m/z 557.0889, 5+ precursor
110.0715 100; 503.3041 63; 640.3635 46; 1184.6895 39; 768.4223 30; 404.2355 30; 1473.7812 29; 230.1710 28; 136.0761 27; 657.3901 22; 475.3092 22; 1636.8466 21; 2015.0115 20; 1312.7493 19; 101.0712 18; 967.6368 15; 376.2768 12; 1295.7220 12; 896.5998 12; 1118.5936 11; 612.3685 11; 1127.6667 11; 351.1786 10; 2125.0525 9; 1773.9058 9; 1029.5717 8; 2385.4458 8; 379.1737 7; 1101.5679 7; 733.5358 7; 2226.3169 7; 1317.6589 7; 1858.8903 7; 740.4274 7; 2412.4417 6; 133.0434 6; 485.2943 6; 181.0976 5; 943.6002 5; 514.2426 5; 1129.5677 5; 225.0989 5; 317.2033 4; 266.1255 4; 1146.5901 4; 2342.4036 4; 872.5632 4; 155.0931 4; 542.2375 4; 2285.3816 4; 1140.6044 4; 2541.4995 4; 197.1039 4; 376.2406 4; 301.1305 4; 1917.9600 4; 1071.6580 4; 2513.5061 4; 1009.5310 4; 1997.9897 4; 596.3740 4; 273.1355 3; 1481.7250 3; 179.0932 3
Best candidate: [TMT6plex]-SSVHQPGSHYC[Carbamidomethyl]QGC[Carbamidomethyl]AYK[TMT6plex]K[TMT6plex]
Match confidence: very strong
Close rivals: -
PTMs: a TMT 6/10/11-plex tag on the N-terminus, carbamidomethylation on C11, carbamidomethylation on C14, a TMT 6/10/11-plex tag on K17 and a TMT 6/10/11-plex tag on K18 | Elemental formula: C112[13C]12H192N31[15N]3O34S2 | Calculated monoisotopic mass: 2780.4095 Da | Bond coverage: 14 of 17 | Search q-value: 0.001 | Observed mass: 2780.408 Da
Fragment matches:
y1	376.2768
y2	733.5358
y3	896.5998
y4	967.6368
y5	1127.6667
y6	1184.6895
y7	1312.7493
b1	317.2033
b2	404.2355
b3	503.3041
b4	640.3635
b5	768.4223
b8	1009.5310
b9	1146.5901
y7-NH3	1295.7220
y14-NH3	2125.0525
b3-H2O	485.2943
b9-NH3	1129.5677
a2	376.2406
a3	475.3092
a4	612.3685
a5	740.4274
a9	1118.5936
internal SH-CO	197.1039
internal SH	225.0989
internal HQ	266.1255
internal HY-CO	273.1355
internal HY	301.1305
internal PGSH	379.1737
internal PGSHY	542.2375
imm Q	101.0712
imm H	110.0715
imm C(cam)	133.0434
imm Y	136.0761
cleaved tag	230.1710

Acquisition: The biological source of the sample is Homo sapiens. Human iPSC-derived alveolar epithelial type 2 cells (iAEC2s) engineered with a doxycycline-inducible oncogenic KRAS G12D cassette were used to model the earliest events of lung adenocarcinoma initiation. Dox-exposed and vehicle-exposed cells were compared by TMT-labelled deep proteomics and phosphoproteomics; all eight samples were pooled in one TMT set, so every run holds both conditions. Proteolysis: trypsin. These spectra were measured on Q Exactive HF-X. Fragment m/z values are singly charged equivalents where a charge could be assigned, and as recorded otherwise.